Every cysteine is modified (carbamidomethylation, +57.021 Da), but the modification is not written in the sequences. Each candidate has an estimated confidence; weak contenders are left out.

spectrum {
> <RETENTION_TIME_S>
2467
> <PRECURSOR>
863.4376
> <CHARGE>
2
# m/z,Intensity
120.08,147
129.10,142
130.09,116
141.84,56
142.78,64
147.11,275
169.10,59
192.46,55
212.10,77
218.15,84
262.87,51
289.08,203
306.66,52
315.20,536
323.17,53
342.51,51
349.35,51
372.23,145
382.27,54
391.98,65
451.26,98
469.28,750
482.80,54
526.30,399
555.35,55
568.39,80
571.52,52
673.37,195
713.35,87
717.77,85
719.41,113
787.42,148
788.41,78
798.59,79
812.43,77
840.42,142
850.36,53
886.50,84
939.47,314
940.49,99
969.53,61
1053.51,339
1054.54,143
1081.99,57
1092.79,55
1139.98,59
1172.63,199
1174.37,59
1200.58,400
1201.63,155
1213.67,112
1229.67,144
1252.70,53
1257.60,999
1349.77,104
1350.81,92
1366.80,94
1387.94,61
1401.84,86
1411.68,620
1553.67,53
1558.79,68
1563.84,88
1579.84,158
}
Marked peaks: 147.11 [y1]; 218.15 [y2]; 315.20 [y3]; 372.23 [y4]; 469.28 [y5]; 526.30 [y6]; 673.37 [y7]; 787.42 [y8]; 719.41 [y14²⁺]; 289.08 [b2]; 840.42 [b7]; 939.47 [b8]; 1053.51 [b9]; 1200.58 [b10]; 1257.60 [b11]; 1411.68 [b13]; 129.10 [y1-H2O]; 130.09 [y1-NH3]; 169.10 [int. AP]; 212.10 [int. GPG]; 323.17 [int. PGPA]; 120.08 [imm(F)]
Proposed sequence: [+42.0106]-MDAPRQVVNFGPGPAK
Estimated probability: 99%
Runners-up: none in contention
Molecular formula: C76H120N22O22S | Calculated mass: 1724.8668 Da | Precursor error: -3.6 ppm | Intensity explained: 65% | Source protein: Phosphoserine aminotransferase (PSAT1, Q9Y617) | Organism: Homo sapiens | Order not fixed by the main ion series: M1-D2, A3-V7

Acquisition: The sample was obtained from Homo sapiens. The enzyme used for digestion was trypsin. Ions fragmented via HCD.